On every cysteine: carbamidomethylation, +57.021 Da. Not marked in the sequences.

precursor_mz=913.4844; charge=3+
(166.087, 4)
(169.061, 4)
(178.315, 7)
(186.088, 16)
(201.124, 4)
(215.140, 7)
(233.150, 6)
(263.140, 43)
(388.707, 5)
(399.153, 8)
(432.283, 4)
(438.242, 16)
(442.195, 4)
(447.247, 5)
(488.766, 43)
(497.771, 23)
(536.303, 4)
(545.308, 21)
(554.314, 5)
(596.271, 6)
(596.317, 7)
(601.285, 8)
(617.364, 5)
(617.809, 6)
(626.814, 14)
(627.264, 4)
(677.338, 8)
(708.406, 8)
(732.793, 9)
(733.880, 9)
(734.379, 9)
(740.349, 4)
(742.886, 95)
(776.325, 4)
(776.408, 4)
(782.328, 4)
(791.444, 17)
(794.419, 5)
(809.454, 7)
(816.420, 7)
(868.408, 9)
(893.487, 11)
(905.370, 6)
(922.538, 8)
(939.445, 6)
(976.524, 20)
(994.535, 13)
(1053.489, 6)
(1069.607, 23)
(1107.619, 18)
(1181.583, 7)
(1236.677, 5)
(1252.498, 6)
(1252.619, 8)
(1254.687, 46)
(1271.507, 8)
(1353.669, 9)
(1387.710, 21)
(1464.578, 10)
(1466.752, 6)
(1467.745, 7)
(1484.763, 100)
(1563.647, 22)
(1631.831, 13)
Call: GQPKANPTVTLFPPSSEELQANKATL (strong)
Modified residues: none
Error: +1.0 ppm
Explained intensity: 66%
Neutral mass: 2737.431 Da
Residues whose order the peaks leave open: G1-Q2, P3-N6, P7-T8, P14-Q20, A21-N22, K23-A24, T25-L26
Assignments: 169.061 b2-NH3, 186.088 b2, 201.124 internal-TV, 215.140 y2-H2O, 233.150 y2, 388.707 b8-H2O²⁺, 432.283 y4, 438.242 b9-H2O²⁺, 447.247 b9²⁺, 488.766 b10-H2O²⁺, 497.771 b10²⁺, 545.308 b11-H2O²⁺, 554.314 b11²⁺, 596.317 b6, 617.364 y6, 627.264 internal-PPSSEE, 733.880 y14-H2O²⁺, 734.379 y14-NH3²⁺, 742.886 y14²⁺, 776.408 b8-H2O, 794.419 b8, 816.420 y15²⁺, 893.487 b9, 976.524 b10-H2O, 994.535 b10, 1107.619 b11, 1236.677 b12-H2O, 1254.687 b12, 1387.710 y13, 1466.752 y14-H2O, 1467.745 y14-NH3, 1484.763 y14, 1631.831 y15

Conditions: The biological source of the sample is Homo sapiens. Recorded for this sample: method: Orbitrap Fusion Lumos, chymotrypsin digest, EThcD. Proteins were proteolysed with chymotrypsin. Acquired with HCD fragmentation.